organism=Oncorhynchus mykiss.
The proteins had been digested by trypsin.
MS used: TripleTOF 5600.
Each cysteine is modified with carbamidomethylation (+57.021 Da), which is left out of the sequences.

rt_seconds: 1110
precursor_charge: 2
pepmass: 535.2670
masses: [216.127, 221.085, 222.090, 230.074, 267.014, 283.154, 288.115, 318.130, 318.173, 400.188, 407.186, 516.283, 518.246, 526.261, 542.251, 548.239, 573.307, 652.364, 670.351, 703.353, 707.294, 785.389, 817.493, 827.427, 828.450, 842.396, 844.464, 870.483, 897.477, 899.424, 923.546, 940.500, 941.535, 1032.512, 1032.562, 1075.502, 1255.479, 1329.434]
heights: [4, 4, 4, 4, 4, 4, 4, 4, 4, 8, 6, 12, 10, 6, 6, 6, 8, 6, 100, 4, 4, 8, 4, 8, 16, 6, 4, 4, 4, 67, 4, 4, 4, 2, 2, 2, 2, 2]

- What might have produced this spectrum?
  GLGGDPGPSGQK (confident, 99%)

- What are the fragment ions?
  400.188 [b5] | 516.283 [y5] | 526.261 [precursor-H2O^2] | 573.307 [y6] | 670.351 [y7] | 785.389 [y8] | 842.396 [y9] | 899.424 [y10]

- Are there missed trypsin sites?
  None present.

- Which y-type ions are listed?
  y5, y6, y7, y8, y9 and y10.

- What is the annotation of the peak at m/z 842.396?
  Ion: y9. m/z: 842.396. Corresponds to the last 9 residues (GDPGPSGQK), charge 1+.

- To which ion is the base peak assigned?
  m/z 670.351 corresponds to y7, i.e. the last 7 residues (PGPSGQK), charge 1+.